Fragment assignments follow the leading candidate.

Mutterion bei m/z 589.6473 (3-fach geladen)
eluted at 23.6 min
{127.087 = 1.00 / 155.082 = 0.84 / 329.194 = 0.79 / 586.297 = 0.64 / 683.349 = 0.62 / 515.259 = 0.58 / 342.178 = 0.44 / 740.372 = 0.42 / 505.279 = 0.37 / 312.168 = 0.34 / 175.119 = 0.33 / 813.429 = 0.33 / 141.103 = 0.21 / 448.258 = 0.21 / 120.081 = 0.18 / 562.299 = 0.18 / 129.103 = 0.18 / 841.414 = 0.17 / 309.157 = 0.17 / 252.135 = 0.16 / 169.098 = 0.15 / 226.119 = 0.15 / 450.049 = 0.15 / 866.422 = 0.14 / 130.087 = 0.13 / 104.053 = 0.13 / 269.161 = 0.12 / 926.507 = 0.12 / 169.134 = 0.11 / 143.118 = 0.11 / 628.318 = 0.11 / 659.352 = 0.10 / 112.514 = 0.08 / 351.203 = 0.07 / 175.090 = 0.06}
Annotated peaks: 175.119: y1; 329.194: y3; 515.259: y5; 586.297: y6; 683.349: y7; 342.178: y7 2+; 740.372: y8; 841.414: y9; 155.082: b2; 252.135: b3; 309.157: b4; 505.279: b6; 562.299: b7; 659.352: b8; 813.429: b10; 926.507: b11; 312.168: y3-NH3; 127.087: a2; 141.103: PA-CO internal; 169.098: PA internal; 226.119: GPA internal; 351.203: PGPV internal; 448.258: PPGPV internal
Proposed sequence: GPPGPVGPPGLTGPAGEPGR (98%)
Mods: none
Intensity explained: 85%
Cleavages seen: 14 of 19
Protein match: Collagen alpha-1(II) chain (COL2A1, P02458)
Neutral mass: 1765.920 Da
Residues whose order the peaks leave open: G1-P2, P5-V6, P9-G10, G16-E17, P18-G19

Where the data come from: The specimen is from Homo sapiens. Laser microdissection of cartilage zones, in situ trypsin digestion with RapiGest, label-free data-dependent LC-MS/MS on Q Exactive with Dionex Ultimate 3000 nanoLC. Sample conditions: material: articular cartilage; extract: deep zone. Proteins were subjected to digestion with trypsin. Analysis was carried out on Q Exactive.